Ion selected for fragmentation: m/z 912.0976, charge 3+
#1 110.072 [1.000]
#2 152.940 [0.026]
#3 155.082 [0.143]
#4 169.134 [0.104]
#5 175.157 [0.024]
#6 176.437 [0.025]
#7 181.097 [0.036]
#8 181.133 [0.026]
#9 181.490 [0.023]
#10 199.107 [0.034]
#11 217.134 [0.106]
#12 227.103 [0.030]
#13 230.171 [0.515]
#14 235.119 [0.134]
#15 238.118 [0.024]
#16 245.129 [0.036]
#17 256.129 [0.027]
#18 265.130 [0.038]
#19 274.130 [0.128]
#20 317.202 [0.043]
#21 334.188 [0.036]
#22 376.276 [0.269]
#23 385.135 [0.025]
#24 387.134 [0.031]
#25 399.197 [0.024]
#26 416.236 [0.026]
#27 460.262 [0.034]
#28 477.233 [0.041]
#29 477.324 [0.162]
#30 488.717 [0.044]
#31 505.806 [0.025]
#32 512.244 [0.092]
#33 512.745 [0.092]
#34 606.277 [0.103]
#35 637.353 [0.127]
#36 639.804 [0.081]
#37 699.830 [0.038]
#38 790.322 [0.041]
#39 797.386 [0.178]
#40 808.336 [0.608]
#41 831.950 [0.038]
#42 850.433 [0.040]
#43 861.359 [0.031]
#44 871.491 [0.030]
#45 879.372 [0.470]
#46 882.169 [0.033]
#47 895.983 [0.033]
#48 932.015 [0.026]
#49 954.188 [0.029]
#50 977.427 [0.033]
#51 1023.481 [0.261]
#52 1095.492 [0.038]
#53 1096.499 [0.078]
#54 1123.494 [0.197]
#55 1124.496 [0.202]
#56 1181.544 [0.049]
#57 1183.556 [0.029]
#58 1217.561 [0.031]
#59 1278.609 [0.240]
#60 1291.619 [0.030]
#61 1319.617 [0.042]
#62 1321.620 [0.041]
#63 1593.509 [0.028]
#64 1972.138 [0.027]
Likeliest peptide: (+229.16)-SC(+57.02)ESDAPFPVHPGTPEC(+57.02)C(+57.02)TK(+229.16) (firm, 99%)
PTMs: a TMT 6/10/11-plex tag on the N-terminus, carbamidomethylation on C2, carbamidomethylation on C17, carbamidomethylation on C18 and a TMT 6/10/11-plex tag on K20; Formula: C110[13C]8H182N28[15N]2O38S3; Bonds covered: 14 of 19; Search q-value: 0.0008; Organism: Mus musculus; Residues whose order the peaks leave open: S4-D5, P7-F8, P9-V10, G13-T14, P15-E16
Peak identities: {"110.072": "immonium H", "155.082": "int(PG)", "181.097": "int(TP-H2O)", "199.107": "int(TP)", "217.134": "int(PF-CO)", "227.103": "int(PE)", "230.171": "tag ion", "235.119": "int(HP)", "238.118": "int(PGT-H2O)", "245.129": "int(PF)", "256.129": "int(PGT)", "317.202": "b1", "334.188": "int(PVH)", "376.276": "y1", "387.134": "int(PEC(+57.02))", "399.197": "y4++", "477.233": "b2", "477.324": "y2", "512.244": "y6++", "512.745": "y6++ isotope", "606.277": "b3", "637.353": "y3", "639.804": "y9++", "790.322": "b5-H2O", "797.386": "y4", "808.336": "b5", "861.359": "b6-H2O", "879.372": "b6", "1023.481": "y6", "1095.492": "a8", "1123.494": "b8", "1124.496": "b8 isotope", "1181.544": "y8", "1278.609": "y9", "1291.619": "a10", "1319.617": "b10"}

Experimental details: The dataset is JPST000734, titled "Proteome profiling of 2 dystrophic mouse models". Species sampled: Mus musculus. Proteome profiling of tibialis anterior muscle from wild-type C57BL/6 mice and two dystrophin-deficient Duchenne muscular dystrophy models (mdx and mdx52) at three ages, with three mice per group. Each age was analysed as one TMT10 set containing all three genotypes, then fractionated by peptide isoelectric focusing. Conditions of this sample: strain: C57BL/6 background; material: tibialis anterior muscle; health: mixed: healthy and Duchenne muscular dystrophy models; time: 80 weeks of age; multiplexed genotypes: wild type, mdx, mdx52 (3 mice each); fraction: IEF fraction 59. enzyme=trypsin. MS2 spectra: HCD, acquired on Q Exactive.